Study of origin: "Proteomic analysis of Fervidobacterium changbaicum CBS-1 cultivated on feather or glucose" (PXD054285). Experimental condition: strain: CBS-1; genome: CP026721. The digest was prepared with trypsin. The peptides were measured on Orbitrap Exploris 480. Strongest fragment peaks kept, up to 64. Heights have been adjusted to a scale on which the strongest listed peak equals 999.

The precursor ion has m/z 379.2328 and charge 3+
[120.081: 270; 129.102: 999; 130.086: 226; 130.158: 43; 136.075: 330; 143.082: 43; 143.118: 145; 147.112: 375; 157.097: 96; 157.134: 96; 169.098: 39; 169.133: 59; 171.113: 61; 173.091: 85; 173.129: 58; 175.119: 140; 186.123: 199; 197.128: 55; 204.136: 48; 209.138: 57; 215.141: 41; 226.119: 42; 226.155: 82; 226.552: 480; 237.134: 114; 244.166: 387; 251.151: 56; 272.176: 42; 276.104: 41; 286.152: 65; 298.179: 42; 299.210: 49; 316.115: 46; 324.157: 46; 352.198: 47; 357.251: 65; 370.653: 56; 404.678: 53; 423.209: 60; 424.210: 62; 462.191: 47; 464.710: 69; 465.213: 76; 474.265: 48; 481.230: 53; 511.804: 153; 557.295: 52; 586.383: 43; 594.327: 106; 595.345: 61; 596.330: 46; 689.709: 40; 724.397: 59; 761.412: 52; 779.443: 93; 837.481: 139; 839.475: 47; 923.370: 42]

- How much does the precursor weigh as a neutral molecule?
  Neutral mass: 1134.677 Da; formula: (m/z − 1.00728) × 3.

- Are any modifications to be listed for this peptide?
  No, none to report.

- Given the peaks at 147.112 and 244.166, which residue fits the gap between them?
  Spacing 97.054 -> proline (P), residue mass 97.053.

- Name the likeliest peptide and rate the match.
  IGKLETHLPK
ID confidence: 99%
Other candidates: none found

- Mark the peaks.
  147.112: y1
244.166: y2
357.251: y3
595.345: y5
298.179: y5 2+
724.397: y6
837.481: y7
511.804: y9 2+
171.113: b2
299.210: b3
779.443: b7
129.102: y1-H2O
130.086: y1-NH3
226.155: y2-H2O
143.118: a2
352.198: internal-THL

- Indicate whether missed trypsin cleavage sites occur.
  Count: 1. Location: after K3.

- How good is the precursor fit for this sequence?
  Calculation gives m/z 379.2326, hence an error of +0.4 ppm.

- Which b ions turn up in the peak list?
  b2, b3 and b7.

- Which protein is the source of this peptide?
  Transcription termination/antitermination protein NusA (nusA, A0ABX5QPX6), residues 154 to 163.